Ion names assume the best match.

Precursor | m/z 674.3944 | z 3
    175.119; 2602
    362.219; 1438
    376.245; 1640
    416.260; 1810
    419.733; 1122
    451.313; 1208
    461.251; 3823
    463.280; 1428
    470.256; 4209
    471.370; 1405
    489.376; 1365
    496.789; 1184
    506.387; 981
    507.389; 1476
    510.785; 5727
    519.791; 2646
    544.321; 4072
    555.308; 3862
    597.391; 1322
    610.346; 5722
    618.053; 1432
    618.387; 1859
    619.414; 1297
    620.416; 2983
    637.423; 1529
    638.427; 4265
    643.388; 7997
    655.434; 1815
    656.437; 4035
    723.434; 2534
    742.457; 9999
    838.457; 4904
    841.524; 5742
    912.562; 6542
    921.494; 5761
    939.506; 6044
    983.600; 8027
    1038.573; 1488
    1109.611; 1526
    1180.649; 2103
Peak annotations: y1 +R at 175.119, y4 +AAV at 416.260, y5 +Q at 544.321, y6 +V at 643.388, y7 +V at 742.457, y8 +V at 841.524, y9 +A at 912.562, y10 +A at 983.600, b1 +[+304.2054]-A at 376.245, b2 +S at 463.280, b3 +F at 610.346, b4 +I at 723.434, b5 +D at 838.457, b6 +T at 939.506, b7 +V at 1038.573, b8 +A at 1109.611, b9 +A at 1180.649, b6-H2O at 921.494
Candidate: [+304.2054]-ASFIDTVAAVVVQAAVR (prob. 99%)
Elemental formula: C84[13C]7H153N24[15N]O26
Precursor mass error: -0.5 ppm
Explained intensity: 61%
Bond coverage: 14 of 16
Protein match: Uncharacterized protein (PTTT1_LOCUS39360, A0A8J9SEY7)
Taxon: Phaeodactylum tricornutum
Stretches of unproven order: A14-V16

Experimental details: Organism: Phaeodactylum tricornutum. Sample conditions: material: cells. The peptides result from digestion with trypsin. The instrument used was LTQ Orbitrap Velos.